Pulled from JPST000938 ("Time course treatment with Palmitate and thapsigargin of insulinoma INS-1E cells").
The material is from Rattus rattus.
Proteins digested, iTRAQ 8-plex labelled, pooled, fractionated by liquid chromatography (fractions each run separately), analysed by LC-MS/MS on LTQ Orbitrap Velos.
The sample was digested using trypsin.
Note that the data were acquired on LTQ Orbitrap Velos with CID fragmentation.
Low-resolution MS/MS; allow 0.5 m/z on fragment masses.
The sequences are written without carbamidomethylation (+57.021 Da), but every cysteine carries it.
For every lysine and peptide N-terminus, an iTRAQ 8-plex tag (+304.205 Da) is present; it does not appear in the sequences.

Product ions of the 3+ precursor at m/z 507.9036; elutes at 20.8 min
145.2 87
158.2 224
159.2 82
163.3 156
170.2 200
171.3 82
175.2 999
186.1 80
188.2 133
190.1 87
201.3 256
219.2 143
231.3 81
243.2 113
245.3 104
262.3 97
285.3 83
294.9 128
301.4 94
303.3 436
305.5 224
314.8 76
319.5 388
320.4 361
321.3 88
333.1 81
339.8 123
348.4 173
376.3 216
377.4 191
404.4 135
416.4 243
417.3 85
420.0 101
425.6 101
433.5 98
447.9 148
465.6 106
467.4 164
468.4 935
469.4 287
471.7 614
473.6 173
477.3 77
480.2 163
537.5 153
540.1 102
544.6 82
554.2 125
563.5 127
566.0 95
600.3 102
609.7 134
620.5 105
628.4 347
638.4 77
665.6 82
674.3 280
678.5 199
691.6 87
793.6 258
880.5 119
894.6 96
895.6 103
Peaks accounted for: y1 175.2 | y2 303.3 | y3 416.4 | y4 563.5 | y5 678.5 | y5++ 339.8 | y6 793.6 | y7++ 447.9 | b1 468.4 | b2 628.4 | b2++ 314.8 | y1-NH3 158.2 | y2-H2O 285.3 | y3 13C 417.3 | b1 13C 469.4
Top candidate: YCTDDM[Oxidation]LQR
Match confidence: 99%
Share of listed intensity explained: 39%
From protein: Putative pre-mRNA-splicing factor ATP-dependent RNA helicase DHX32 (Dhx32, A6HX39)
Location: 167-175
Measured neutral mass: 1520.689 Da
Stretches of unproven order: none